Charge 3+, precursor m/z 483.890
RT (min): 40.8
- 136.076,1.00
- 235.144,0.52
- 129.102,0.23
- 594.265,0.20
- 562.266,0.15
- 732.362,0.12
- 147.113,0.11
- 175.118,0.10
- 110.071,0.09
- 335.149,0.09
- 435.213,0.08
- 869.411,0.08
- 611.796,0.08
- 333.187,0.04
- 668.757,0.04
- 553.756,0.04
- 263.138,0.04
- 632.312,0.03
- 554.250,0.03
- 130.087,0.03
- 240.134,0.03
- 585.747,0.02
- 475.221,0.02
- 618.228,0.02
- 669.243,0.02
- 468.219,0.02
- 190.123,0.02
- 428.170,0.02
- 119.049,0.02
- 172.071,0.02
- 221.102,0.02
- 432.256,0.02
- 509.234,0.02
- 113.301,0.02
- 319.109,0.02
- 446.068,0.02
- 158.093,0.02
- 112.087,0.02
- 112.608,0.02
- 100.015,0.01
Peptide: YVGNM[Oxidation]HGNEVTGR [99%]
Intensity explained: 72%; Bonds covered: 6 of 12; Observed mass: 1448.648 Da; Stretches of unproven order: Y1-V2, G3-M5, G7-E9, T11-G12
Marked peaks: 136.076: immonium Y | 235.144: a2 | 594.265: y11^2 | 562.266: y11-64^2 | 732.362: y7 | 175.118: y1 | 110.071: immonium H | 435.213: y8^2 | 869.411: y8 | 333.187: y3 | 263.138: b2 | 585.747: y11-17^2 | 172.071: int GN | 432.256: y4 | 319.109: int GNM[Oxidation] | 158.093: y1-17 | 112.087: immonium R-17

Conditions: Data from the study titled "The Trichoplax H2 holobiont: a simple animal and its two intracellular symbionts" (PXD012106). This sample is of Trichoplax sp. H2 origin. Conditions of this sample: material: whole animals. Digestion: trypsin. The measurements used Q Exactive as the mass spectrometer and HCD for fragmentation.